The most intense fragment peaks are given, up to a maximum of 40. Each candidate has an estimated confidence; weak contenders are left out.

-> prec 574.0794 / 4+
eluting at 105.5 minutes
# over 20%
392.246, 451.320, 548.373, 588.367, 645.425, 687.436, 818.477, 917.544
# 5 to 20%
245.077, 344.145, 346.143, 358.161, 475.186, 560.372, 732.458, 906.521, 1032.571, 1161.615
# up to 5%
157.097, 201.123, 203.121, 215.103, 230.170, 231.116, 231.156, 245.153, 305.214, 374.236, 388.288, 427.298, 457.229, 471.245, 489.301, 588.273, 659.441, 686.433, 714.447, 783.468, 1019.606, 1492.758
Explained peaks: {"y1 +K(+304.21)": 451.32, "y2 +P": 548.37, "y3 +P": 645.43, "y4 +S": 732.46, "y6 +SS": 906.52, "y7 +L": 1019.61, "b1 +(+304.21)-S": 392.25, "b2 +P": 489.30, "b3 +V": 588.37, "b4 +V": 687.44, "b5 +M": 818.48, "b6 +V": 917.54, "b7 +D": 1032.57, "b8 +E": 1161.62, "y4-H2O": 714.45, "a3": 560.37, "a4": 659.44, "internal-LS": 201.12, "internal-VM-CO": 203.12, "internal-VD": 215.10, "internal-VM": 231.12, "internal-DE": 245.08, "internal-VDE": 344.15, "internal-MVD": 346.14, "internal-DEI": 358.16, "internal-VDEI": 457.23, "internal-DEIL": 471.25, "internal-MVDE": 475.19, "tag ion": 305.21}
Proposed sequence: (+304.21)-SPVVMVDEILSSSPPK(+304.21) (confidence 99%)
Modifications: a TMTpro tag on the N-terminus and a TMTpro tag on K16; Mass error: -0.5 ppm; Intensity explained: 95%; Cleavages seen: 14 of 15; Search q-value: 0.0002; From protein: Solute carrier family 24 member 4 (Slc24a4, A0A0G2K3S9); Location: 303-318; Species: Rattus norvegicus; Order not shown by the fragments: none

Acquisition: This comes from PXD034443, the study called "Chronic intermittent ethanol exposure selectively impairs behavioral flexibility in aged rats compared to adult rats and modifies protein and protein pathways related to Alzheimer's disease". In terms of species, the sample is from Rattus norvegicus. Conditions of this sample: material: hippocampus; time: young adult (8 weeks old at start); tmt mix: ethanol gavage and water gavage rats; fraction: 8. Peptides were generated by digestion with trypsin. Source instrument: Q Exactive HF.